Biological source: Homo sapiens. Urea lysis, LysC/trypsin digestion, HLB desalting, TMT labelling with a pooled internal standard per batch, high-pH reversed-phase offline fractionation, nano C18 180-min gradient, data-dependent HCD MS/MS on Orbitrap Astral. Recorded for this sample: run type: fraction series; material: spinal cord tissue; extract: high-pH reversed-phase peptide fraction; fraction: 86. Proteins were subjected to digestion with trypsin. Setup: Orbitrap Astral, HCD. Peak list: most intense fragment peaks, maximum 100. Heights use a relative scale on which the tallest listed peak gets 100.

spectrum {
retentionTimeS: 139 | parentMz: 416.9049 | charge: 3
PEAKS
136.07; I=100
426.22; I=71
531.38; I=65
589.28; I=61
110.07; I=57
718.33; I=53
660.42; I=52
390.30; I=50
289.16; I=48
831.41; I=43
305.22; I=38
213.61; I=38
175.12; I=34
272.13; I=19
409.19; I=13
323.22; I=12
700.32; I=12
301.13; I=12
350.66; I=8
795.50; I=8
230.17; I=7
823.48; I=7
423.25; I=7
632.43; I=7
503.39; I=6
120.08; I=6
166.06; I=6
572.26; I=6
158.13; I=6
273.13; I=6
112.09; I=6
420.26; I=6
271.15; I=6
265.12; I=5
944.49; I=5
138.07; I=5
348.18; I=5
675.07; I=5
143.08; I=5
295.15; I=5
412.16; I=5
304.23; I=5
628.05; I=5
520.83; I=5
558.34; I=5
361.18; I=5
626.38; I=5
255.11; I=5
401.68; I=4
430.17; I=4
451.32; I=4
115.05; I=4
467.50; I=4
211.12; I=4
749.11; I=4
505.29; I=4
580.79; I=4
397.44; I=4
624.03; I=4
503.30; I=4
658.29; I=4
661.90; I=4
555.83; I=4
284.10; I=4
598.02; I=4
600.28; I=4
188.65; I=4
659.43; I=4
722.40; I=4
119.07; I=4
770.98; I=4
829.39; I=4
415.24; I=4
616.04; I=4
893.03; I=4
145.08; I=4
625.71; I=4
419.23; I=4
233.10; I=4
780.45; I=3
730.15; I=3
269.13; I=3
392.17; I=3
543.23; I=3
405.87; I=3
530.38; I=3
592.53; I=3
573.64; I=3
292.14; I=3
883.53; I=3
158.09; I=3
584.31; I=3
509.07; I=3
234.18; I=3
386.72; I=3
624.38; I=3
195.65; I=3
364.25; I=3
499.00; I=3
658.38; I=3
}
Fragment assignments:
immonium H: 110.07
immonium R-NH3: 112.09
immonium Y: 136.07
y1-NH3: 158.09
y1: 175.12
y3++: 213.61
y2-H2O: 271.15
y2-NH3: 272.13
internal YH-CO: 273.13
y2: 289.16
y4++: 295.15
internal YH: 301.13
intact tag: 305.22
y5-H2O++: 350.66
a1: 390.30
y3-NH3: 409.19
internal EYH-H2O: 412.16
y3: 426.22
internal EYH: 430.17
a2: 503.39
b2: 531.38
y4-NH3: 572.26
y4: 589.28
a3: 632.43
b3: 660.42
y5-H2O: 700.32
y5: 718.33
a4: 795.50
b4: 823.48
y6: 831.41
Suggested sequence: [TMTpro]-LLEYHNR
Posterior probability: 99%
Calculated monoisotopic mass: 1247.6947 Da; Bond coverage: 6 of 6; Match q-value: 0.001; Protein match: Sorting nexin-6 (SNX6, Q9UNH7); Taxon: Homo sapiens; Stretches of unproven order: none